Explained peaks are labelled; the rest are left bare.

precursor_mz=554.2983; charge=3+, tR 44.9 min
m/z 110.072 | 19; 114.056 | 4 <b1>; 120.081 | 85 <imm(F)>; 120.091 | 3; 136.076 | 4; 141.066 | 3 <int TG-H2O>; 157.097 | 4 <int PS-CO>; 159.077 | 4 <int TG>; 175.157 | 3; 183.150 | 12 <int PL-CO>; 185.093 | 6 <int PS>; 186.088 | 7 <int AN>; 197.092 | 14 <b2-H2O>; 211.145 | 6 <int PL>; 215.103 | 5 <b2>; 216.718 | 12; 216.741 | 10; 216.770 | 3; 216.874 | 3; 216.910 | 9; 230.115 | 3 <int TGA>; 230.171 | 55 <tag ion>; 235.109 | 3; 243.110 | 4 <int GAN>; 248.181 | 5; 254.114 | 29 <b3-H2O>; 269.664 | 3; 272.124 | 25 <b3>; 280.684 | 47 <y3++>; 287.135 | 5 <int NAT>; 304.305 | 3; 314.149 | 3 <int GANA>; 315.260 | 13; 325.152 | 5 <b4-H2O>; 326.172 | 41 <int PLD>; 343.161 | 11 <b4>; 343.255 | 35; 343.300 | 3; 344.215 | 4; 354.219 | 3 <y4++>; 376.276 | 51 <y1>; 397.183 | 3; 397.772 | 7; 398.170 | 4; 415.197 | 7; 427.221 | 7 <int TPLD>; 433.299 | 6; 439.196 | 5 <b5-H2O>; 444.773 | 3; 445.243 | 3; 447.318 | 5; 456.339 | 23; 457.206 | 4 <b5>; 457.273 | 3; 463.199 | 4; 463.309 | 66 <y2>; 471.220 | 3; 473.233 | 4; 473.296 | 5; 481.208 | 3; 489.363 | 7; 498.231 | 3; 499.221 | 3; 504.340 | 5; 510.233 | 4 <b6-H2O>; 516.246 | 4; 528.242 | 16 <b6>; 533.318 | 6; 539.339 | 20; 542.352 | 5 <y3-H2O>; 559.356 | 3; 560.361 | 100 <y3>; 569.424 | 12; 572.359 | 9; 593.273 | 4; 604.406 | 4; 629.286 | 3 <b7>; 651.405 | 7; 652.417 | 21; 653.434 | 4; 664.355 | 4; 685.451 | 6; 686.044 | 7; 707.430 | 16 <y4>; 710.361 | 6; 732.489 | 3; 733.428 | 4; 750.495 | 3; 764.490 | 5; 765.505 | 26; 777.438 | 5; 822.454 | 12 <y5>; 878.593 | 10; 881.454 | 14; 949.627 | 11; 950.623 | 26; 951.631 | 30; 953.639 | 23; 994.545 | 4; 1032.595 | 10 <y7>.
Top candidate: (+42.01)-ATGANATPLDFPSK(+229.16), 99%
Formula: C71[13C]4H118N17[15N]O24 | Explained intensity: 57% | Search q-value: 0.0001 | Source protein: Splicing factor 1 (Sf1, A0A8I6G7I2) | Stretches of unproven order: P8-L9

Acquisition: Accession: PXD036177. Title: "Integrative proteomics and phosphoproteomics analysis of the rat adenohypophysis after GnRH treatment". Origin (species): Rattus norvegicus. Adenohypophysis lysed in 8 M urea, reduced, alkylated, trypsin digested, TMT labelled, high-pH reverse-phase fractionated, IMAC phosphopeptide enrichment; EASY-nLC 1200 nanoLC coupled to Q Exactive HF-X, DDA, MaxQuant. Sample conditions: material: adenohypophysis; multiplexed conditions: negative control and GnRH (gonadorelin) treated. The proteins underwent trypsin digestion. The experiment used HCD for fragmentation.